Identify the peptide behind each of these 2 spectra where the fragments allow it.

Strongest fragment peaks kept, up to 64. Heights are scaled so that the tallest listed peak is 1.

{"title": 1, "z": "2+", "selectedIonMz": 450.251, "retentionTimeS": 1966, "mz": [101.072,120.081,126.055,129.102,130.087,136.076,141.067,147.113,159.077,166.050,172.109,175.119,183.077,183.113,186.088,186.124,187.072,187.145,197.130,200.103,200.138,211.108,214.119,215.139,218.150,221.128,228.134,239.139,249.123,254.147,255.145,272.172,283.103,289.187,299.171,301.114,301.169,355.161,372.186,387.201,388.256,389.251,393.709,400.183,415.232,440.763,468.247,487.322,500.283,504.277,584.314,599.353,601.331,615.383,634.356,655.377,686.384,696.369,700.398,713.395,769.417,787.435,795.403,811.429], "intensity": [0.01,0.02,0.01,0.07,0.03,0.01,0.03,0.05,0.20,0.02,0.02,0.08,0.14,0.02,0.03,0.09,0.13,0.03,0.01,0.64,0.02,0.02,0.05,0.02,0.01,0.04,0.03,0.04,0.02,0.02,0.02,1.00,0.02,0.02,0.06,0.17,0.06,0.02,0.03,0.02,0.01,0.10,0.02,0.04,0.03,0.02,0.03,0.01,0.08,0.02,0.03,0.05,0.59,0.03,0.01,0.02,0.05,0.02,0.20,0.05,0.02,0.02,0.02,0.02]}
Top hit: QAVTLPDR (confidence 50%); QAVTLDPR (confidence 45%)
The peaks leave doubt about the order of one residue pair.
Peak labels, taking the likeliest candidate: 200.103: b2, 601.331: y5, 700.398: y6, 183.077: b2-NH3, 175.119: y1, 500.283: y4, 301.169: y5²⁺, 299.171: b3, 187.145: int TL-CO, 387.201: y3, 172.109: a2, 215.139: int TL, 101.072: a1, 197.130: int TL-H2O

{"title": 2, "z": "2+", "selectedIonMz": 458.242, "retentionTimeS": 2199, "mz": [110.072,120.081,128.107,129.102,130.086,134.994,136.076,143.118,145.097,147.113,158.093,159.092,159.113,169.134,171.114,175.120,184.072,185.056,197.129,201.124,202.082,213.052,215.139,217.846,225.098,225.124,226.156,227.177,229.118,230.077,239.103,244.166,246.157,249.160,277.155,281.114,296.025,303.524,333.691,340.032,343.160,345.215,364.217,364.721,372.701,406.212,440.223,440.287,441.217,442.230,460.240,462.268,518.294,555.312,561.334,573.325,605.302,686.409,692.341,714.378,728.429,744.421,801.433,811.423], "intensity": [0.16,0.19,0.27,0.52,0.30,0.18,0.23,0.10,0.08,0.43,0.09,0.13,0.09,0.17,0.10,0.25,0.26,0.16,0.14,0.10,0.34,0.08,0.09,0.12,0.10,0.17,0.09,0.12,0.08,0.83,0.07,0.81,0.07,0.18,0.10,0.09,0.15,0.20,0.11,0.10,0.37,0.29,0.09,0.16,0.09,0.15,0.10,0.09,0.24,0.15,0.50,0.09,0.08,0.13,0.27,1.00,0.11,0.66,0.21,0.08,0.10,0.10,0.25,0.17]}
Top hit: NDLLDTPK (confidence 50%); NDLIDTPK (confidence 50%)
Mass alone cannot separate the I and L versions.
Peak labels, taking the likeliest candidate: 573.325: y5, 230.077: b2, 244.166: y2, 686.409: y6, 129.102: y1-H2O, 460.240: y4, 147.113: y1, 343.160: b3, 202.082: a2, 130.086: y1-NH3, 345.215: y3, 801.433: y7, 442.230: y4-H2O, 555.312: y5-H2O, 227.177: int LL, 201.124: int DL-CO, 226.156: y2-H2O, 229.118: int DL, 213.052: b2-NH3

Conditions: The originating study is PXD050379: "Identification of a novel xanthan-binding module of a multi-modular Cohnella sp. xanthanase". The sample material stems from Cohnella sp. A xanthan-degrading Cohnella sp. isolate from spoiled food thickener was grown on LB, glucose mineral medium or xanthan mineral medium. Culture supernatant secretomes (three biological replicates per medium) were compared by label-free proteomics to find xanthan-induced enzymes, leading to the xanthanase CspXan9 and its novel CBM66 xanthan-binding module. Conditions of this sample: strain: 56 VKM B-36720; genome: JAZDQE000000000; material: culture supernatant (secretome); extract: in-gel tryptic digest. The enzyme used for digestion was trypsin. Data were collected with HCD fragmentation on Q Exactive HF.